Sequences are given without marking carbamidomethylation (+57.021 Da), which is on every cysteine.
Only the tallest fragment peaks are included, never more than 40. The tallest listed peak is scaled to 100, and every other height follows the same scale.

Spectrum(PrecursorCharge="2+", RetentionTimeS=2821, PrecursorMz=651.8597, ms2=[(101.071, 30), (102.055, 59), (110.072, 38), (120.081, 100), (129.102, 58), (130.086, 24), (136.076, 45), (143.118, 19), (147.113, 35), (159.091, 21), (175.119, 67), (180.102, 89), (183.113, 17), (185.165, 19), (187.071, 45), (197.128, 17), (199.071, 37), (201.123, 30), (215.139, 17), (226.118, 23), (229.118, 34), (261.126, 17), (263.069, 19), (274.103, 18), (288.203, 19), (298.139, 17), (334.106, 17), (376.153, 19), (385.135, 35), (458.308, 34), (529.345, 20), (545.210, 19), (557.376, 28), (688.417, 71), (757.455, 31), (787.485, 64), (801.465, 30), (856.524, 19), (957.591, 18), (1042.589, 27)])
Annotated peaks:
175.12: y1
288.20: y2
458.31: y4
557.38: y5
688.42: y6
787.49: y7
957.59: y9
199.07: b2-H2O
385.14: b4-H2O
102.06: a1
274.10: internal SEG
Potential peptides:
  ESEGLVMVGLLR (prob. 99%)
Elemental formula: C56H99N15O18S | Calculated mass: 1301.7013 Da | Error: +2.7 ppm | Share of listed intensity explained: 33% | Bonds covered: 7 of 11 | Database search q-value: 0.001 | From protein: Hypoxanthine phosphoribosyltransferase (hpt, B6ELF0) | Position in protein: 31-42 | Taxon: Aliivibrio salmonicida | Order taken from the database: E1-E3, G4-L5, G9-L10
Likely also present: IM[Oxidation]DAVIDQLLR/2 at m/z 651.86, with b2 261.13, b3 376.15, y4 529.35, y6 757.46, y7 856.52, y9 1042.59

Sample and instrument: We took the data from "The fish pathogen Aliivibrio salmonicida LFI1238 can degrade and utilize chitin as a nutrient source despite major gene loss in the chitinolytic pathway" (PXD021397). The origin of the sample is Aliivibrio salmonicida LFI1238. Recorded for this sample: strain: LFI1238; medium: minimal medium with 1% beta-chitin as sole carbon source; time: mid-exponential phase. Proteolysis was carried out with trypsin. Acquired on Q Exactive with HCD.